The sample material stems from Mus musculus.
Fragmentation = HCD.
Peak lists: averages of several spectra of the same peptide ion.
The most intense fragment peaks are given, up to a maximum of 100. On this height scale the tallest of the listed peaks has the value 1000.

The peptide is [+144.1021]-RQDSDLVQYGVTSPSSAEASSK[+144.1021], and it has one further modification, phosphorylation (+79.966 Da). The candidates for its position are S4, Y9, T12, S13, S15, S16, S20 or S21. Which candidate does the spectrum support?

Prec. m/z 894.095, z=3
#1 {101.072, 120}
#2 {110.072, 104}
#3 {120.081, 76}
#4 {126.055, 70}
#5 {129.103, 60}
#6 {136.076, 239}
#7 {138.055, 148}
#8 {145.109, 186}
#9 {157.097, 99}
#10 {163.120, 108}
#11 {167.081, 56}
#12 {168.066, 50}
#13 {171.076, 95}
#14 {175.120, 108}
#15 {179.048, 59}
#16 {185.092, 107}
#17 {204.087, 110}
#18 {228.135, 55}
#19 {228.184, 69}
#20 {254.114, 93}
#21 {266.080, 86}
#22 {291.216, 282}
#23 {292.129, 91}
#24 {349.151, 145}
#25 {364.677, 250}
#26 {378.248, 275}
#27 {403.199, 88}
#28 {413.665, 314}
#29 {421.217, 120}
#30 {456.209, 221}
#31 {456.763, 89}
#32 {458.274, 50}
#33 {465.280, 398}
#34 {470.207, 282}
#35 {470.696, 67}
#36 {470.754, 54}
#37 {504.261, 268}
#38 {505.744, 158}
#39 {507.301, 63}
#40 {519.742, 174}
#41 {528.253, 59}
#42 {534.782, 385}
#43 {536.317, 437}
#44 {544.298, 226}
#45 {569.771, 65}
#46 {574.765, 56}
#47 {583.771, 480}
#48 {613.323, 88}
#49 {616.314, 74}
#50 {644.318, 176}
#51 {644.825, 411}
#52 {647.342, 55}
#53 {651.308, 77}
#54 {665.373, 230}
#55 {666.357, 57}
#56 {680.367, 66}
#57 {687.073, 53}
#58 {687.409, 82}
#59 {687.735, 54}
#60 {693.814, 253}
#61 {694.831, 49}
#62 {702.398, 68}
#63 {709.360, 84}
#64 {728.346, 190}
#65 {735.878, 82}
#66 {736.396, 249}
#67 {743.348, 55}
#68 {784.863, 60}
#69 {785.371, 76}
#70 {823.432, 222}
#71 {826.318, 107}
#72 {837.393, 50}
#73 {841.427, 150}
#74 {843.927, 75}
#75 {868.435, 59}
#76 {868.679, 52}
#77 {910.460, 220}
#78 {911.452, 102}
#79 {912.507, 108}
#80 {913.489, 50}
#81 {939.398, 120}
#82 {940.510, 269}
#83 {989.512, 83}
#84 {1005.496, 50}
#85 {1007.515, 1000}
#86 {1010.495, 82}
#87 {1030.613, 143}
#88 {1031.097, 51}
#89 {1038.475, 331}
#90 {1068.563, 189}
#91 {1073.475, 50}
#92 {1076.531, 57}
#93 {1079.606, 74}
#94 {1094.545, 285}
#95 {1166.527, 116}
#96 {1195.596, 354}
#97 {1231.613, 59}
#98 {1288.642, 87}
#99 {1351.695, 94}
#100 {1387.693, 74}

Answer: S4 ([+144.1021]-RQDS[+79.9663]DLVQYGVTSPSSAEASSK[+144.1021]). What is seen for b5++ at 413.665, b8++ at 583.771 and b7 at 1038.475 fits S4 and does not fit Y9. b8++ at 583.771, b7 at 1038.475 and y11 at 1195.596 can be matched with the modification on S4, but not with it on T12. Evidence: b8++ at 583.771, b7 at 1038.475 and y11 at 1195.596. Fits S4. Does not fit S13.

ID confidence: confident, 99%
Peaks accounted for: 101.072 is Q immonium | 129.103 is int. GV-CO | 136.076 is Y immonium | 145.109 is cleaved tag | 157.097 is int. GV | 167.081 is int. SP-H2O | 185.092 is int. SP | 228.135 is int. VQ | 291.216 is y1 | 292.129 is int. QY | 349.151 is int. QYG | 364.677 is b5-H3PO4++ | 378.248 is y2 | 413.665 is b5++ | 421.217 is b6-H3PO4++ | 465.280 is y3 | 470.207 is b6++ | 470.754 is b7-H3PO4++ | 504.261 is y9++ | 519.742 is b7++ | 534.782 is b8-H3PO4++ | 536.317 is y4 | 544.298 is b3 | 574.765 is b8-H2O++ | 583.771 is b8++ | 613.323 is b4-H3PO4 | 616.314 is b9-H3PO4++ | 644.825 is b10-H3PO4++ | 693.814 is b10++ | 728.346 is b5-H3PO4 | 736.396 is y6 | 743.348 is b11++ | 784.863 is b12-H2O++ | 785.371 is b12-H2O++ M+1 | 823.432 is y7 | 826.318 is b5 | 837.393 is b13++ | 841.427 is b6-H3PO4 | 910.460 is y8 | 911.452 is y8 M+1 | 989.512 is y9-H2O | 1007.515 is y9 | 1010.495 is a7 | 1038.475 is b7 | 1068.563 is b8-H3PO4 | 1076.531 is y10-H2O | 1094.545 is y10 | 1166.527 is b8 | 1195.596 is y11 | 1231.613 is b9-H3PO4 | 1288.642 is b10-H3PO4 | 1351.695 is y13